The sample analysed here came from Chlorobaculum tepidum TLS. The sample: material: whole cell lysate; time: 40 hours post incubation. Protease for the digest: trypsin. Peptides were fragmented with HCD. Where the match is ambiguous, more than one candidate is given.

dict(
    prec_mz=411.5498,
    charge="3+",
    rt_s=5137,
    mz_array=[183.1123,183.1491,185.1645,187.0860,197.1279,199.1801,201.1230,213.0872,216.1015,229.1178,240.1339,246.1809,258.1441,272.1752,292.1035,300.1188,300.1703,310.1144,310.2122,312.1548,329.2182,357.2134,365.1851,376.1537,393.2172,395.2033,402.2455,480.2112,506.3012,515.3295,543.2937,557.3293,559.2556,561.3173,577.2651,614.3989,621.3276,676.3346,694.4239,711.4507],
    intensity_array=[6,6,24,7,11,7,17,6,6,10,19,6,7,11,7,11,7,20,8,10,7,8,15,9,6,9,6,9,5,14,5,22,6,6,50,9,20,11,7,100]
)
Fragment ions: 365.1851 -> y(3), 480.2112 -> y(4), 577.2651 -> y(5), 676.3346 -> y(6), 300.1703 -> b(2), 559.2556 -> y(5)-H2O, 272.1752 -> a(2), 300.1188 -> internal-PDS, 312.1548 -> internal-VPD, 357.2134 -> internal-EKV, 543.2937 -> internal-WEKV
Possible sequences:
#1 LWEKVPDSMK | 99%
PTMs: none | Elemental formula: C56H89N13O16S | Error: +0.4 ppm | Bond coverage: 5 of 9 | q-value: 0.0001 | Protein's organism: Chlorobaculum tepidum